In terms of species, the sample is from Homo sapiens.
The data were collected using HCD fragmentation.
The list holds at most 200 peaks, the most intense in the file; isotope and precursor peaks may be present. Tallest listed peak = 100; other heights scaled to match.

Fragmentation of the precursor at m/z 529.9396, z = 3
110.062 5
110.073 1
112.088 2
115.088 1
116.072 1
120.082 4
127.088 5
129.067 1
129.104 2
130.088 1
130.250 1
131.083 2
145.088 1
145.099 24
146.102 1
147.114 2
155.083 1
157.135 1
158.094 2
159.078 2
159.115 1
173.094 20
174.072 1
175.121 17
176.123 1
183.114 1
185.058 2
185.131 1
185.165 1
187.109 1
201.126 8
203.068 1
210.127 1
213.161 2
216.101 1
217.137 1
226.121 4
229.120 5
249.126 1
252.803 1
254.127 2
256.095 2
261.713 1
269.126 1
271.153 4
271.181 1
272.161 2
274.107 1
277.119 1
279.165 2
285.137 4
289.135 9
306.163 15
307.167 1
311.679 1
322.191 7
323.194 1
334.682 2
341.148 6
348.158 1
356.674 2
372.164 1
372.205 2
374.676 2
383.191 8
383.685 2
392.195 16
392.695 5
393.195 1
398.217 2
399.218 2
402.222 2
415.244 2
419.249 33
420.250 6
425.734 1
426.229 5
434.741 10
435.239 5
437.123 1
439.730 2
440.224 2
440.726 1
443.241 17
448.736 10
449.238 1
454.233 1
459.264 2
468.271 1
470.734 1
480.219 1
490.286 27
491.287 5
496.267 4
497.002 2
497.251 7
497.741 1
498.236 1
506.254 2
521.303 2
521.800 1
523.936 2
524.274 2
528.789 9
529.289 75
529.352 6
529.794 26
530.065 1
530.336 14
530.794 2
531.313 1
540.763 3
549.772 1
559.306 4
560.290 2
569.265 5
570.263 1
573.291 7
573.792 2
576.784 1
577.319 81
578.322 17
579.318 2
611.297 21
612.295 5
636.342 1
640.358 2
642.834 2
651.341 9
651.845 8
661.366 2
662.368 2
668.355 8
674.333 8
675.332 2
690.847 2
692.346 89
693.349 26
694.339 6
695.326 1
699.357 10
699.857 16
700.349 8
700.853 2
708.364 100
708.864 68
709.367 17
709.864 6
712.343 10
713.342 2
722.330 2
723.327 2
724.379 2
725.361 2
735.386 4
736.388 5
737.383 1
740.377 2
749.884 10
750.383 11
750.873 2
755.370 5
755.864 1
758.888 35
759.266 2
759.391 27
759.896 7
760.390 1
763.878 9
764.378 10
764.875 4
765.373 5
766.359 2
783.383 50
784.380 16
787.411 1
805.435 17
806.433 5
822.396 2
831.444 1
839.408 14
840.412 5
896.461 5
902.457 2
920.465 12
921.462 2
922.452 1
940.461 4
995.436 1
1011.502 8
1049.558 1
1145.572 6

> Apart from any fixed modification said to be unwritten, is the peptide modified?
No, none.

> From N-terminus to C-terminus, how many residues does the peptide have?
A total of 14 residues.

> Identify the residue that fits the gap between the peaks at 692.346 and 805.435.
Gap 113.089: leucine or isoleucine (L/I), residue mass 113.084.

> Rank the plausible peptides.
ATNRPQDLDSAIMR (secure, 99%)

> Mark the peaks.
R-NH3 immonium = 112.09, int. SA-CO = 131.08, a2+ = 145.10, a2+ isotope = 146.10, b2-H2O+ = 155.08, int. AI-CO = 157.14, y1-NH3+ = 158.09, int. SA = 159.08, b2+ = 173.09, y1+ = 175.12, y1+ isotope = 176.12, int. DS-H2O = 185.06, int. AI = 185.13, int. DL-CO = 201.13, int. DS = 203.07, y3++ = 210.13, int. TN = 216.10, int. PQ = 226.12, int. DL = 229.12, int. DSA-H2O = 256.10, b3-H2O+ = 269.13, int. NR = 271.15, int. SAI = 272.16, int. DSA = 274.11, y2-NH3+ = 289.14, y2+ = 306.16, y2+ isotope = 307.17, b6++ = 334.68, int. PQD = 341.15, int. TNR = 372.21, b7-H2O++ = 383.19, b7-NH3++ = 383.69, b7++ = 392.20, b7++ isotope = 392.70, b7++ 2nd isotope = 393.20, y3-NH3+ = 402.22, a4+ = 415.24, y3+ = 419.25, y3+ isotope = 420.25, b8-H2O++ = 439.73, b8-NH3++ = 440.22, b8-NH3++ isotope = 440.73, b4+ = 443.24, b8++ = 448.74, b8++ isotope = 449.24, int. PQDL = 454.23, y4+ = 490.29, y4+ isotope = 491.29, int. NRPQ = 496.27, b9-H2O++ = 497.25, b9-NH3++ = 497.74, b9++ = 506.25, p-H2O+++ = 523.94, p-H2O+++ isotope = 524.27, b10-H2O++ = 540.76, b10++ = 549.77, y5-H2O+ = 559.31, y5-NH3+ = 560.29, int. PQDLD = 569.27, int. PQDLD isotope = 570.26, y10++ = 573.29, y10++ isotope = 573.79, y5+ = 577.32, y5+ isotope = 578.32, a6+ = 640.36, y11-NH3++ = 642.83, y11++ = 651.34, y11++ isotope = 651.85, b6+ = 668.36, y6-H2O+ = 674.33, y6-H2O+ isotope = 675.33, y6+ = 692.35, y6+ isotope = 693.35, y12-H2O++ = 699.36, y12-NH3++ = 699.86, y12++ = 708.36, y12++ isotope = 708.86, y12++ 2nd isotope = 709.37, y12++ 3rd isotope = 709.86, y13-H2O++ = 749.88, y13-H2O++ isotope = 750.38, y13++ = 758.89, y13++ isotope = 759.39, y13++ 2nd isotope = 759.90, b7-NH3+ = 766.36, b7+ = 783.38, b7+ isotope = 784.38, y7+ = 805.44, y7+ isotope = 806.43, b8+ = 896.46, y8-H2O+ = 902.46, y8+ = 920.47, y8+ isotope = 921.46, b9+ = 1011.50, y10+ = 1145.57

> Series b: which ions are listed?
b2, b4, b6, b7, b8, b9 and b10.

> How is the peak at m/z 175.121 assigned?
The ion y1+ accounts for m/z 175.121: the last residue (R), charge 1+.

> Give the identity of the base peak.
m/z 708.364 corresponds to y12++, i.e. the last 12 residues (NRPQDLDSAIMR), charge 2+.

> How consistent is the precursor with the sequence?
The mass error is +8.5 ppm, as the calculated m/z is 529.9351.